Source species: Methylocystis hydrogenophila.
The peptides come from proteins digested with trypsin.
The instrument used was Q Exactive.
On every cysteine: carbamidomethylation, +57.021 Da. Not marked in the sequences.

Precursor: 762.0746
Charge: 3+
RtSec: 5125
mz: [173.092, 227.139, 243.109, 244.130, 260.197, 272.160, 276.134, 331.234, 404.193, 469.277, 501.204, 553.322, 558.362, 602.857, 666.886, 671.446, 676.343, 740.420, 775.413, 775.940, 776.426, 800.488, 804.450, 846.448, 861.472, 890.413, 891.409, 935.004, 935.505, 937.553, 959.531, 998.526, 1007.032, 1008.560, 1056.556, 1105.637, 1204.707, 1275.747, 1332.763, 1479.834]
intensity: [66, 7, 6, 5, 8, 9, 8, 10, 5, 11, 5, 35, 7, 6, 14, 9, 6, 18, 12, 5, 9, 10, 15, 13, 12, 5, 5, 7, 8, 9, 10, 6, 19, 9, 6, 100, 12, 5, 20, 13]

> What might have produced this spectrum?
{"TAVGSFNGAFGAVPAHELGAVAIK": "99%"}

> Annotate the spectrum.
260.20 y2, 331.23 y3, 558.36 y6, 671.45 y7, 800.49 y8, 937.55 y9, 469.28 y9^2, 1105.64 y11, 553.32 y11^2, 1204.71 y12, 602.86 y12^2, 1275.75 y13, 1332.76 y14, 666.89 y14^2, 1479.83 y15, 740.42 y15^2, 775.94 y16^2, 804.45 y17^2, 861.47 y18^2, 935.00 y19^2, 1007.03 y21^2, 173.09 b2, 272.16 b3, 998.53 y21-17^2, 243.11 NGA internal, 244.13 VGS internal, 276.13 GAF internal, 935.51 y19^2+i

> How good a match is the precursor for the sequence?
m/z calculated: 762.0743. Resulting error: +0.4 ppm.

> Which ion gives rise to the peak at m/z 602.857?
At m/z 602.857: y12^2, corresponding to the last 12 residues (VPAHELGAVAIK), charge 2+.

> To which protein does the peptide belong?
Acetyl-CoA C-acetyltransferase (F7D13_03975, A0ABX6EH20, Methylocystis rosea), residues 12 to 35; the same sequence is also encoded elsewhere (other genes: 1).

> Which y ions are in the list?
y2, y3, y6, y7, y8, y9, y11, y12, y13, y14, y15, y16, y17, y18, y19 and y21.